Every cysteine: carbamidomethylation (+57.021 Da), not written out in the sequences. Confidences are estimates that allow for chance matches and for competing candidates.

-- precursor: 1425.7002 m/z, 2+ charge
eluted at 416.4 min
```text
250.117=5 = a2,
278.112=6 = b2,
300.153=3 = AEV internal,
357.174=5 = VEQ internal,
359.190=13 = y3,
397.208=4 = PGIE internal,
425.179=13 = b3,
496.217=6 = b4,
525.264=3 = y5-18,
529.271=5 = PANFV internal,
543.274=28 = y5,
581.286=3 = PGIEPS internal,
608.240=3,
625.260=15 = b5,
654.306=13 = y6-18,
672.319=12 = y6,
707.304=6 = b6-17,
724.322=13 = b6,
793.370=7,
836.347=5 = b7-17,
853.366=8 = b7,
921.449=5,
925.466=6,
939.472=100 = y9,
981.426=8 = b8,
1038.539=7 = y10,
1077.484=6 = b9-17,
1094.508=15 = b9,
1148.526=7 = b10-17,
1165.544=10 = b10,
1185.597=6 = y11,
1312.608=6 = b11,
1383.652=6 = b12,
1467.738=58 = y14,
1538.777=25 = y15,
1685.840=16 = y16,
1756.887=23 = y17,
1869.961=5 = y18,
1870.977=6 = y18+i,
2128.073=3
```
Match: NYFAEVEQIAFAPANFVPGIEPSPDK
Probability: 0.99
Other candidates: none
Formula: C133H192N30O40; Monoisotopic mass: 2849.3912 Da; Mass error: -1.9 ppm; Intensity explained: 95%; Backbone bonds with an ion: 17 of 25; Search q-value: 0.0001; Protein match: Catalase (TRIADDRAFT_63434, B3SC13); Position in protein: 322-347; Order taken from the database: N1-Y2, P13-N15, P18-I20, P22-S23, P24-K26

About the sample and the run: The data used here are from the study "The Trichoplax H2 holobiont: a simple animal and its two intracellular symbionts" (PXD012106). The biological source of the sample is Trichoplax sp. H2. Sample details: material: whole animals. Protease for the digest: trypsin. Acquisition details: instrument Q Exactive, fragmentation HCD.